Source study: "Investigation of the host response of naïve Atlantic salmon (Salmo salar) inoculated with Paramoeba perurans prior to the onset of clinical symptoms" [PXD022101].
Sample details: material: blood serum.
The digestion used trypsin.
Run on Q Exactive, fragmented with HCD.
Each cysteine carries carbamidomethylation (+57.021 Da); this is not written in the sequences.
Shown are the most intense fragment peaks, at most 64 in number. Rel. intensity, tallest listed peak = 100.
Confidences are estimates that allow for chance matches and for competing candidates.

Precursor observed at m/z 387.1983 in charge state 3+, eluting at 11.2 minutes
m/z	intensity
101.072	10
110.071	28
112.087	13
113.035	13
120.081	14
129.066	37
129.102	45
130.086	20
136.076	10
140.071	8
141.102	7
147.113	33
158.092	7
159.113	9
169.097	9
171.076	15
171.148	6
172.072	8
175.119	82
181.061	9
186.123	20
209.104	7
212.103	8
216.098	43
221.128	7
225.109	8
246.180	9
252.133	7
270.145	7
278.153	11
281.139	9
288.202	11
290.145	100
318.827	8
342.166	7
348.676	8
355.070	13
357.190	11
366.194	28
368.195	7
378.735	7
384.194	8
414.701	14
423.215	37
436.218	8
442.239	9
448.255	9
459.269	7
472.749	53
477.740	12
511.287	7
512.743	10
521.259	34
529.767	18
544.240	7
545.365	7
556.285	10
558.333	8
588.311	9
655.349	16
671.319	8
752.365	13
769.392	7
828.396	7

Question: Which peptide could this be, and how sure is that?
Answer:
* TNVNGLRDDR: very high, 99%

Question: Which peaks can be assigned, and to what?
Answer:
112.087: R-NH3 immonium
158.092: y1-NH3
172.072: NG internal
175.119: y1
216.098: b2
281.139: y4 2+
290.145: y2
357.190: y6-H2O 2+
366.194: y6 2+
414.701: y7-NH3 2+
423.215: y7 2+
442.239: GLRD internal
472.749: y8 2+
521.259: y9-NH3 2+
529.767: y9 2+
828.396: y7-NH3

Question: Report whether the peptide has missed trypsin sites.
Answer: 1: after R7.

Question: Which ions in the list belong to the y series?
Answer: y1, y2, y4, y6, y7, y8 and y9.